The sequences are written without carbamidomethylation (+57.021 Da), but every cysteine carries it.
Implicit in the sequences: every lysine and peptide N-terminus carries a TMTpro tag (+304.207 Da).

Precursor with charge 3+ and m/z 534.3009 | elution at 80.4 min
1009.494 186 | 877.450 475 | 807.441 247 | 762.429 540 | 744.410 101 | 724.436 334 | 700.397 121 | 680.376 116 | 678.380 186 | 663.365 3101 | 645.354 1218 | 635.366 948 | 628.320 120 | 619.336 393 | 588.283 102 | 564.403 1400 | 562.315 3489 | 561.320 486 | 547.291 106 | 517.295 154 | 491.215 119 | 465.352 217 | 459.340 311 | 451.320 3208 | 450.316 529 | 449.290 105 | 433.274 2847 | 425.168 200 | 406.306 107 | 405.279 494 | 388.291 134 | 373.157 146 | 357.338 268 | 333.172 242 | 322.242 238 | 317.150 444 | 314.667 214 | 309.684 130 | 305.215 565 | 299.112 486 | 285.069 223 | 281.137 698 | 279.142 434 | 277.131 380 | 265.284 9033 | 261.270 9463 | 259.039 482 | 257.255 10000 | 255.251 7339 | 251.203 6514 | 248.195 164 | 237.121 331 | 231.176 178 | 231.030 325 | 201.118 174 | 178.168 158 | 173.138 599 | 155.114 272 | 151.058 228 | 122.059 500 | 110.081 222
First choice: QETVDCLK - 0.99
Mods: only the fixed ones
Monoisotopic mass: 1599.8787 Da
Cleavages seen: 7 of 7
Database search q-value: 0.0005
Residues the ladder does not order: none
Fragment annotation: 305.22 [cleaved tag], 405.28 [a1], 433.27 [b1], 451.32 [y1], 562.32 [b2], 564.40 [y2], 635.37 [a3], 645.35 [b3-H2O], 663.37 [b3], 724.44 [y3], 744.41 [b4-H2O], 762.43 [b4], 877.45 [b5]

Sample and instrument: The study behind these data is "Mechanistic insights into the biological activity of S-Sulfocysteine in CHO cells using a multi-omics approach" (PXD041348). The sample originates from Cricetulus griseus. Cell pellets lysed in RIPA, reduced/alkylated, on-bead trypsin digestion (KingFisher), TMTpro 16plex labeling, mixed, high-pH reversed-phase fractionation; nanoLC on Aurora C18 column with timsTOF Pro in DDA-PASEF positive mode. Digestion protease: trypsin. Spectrometer: timsTOF Pro.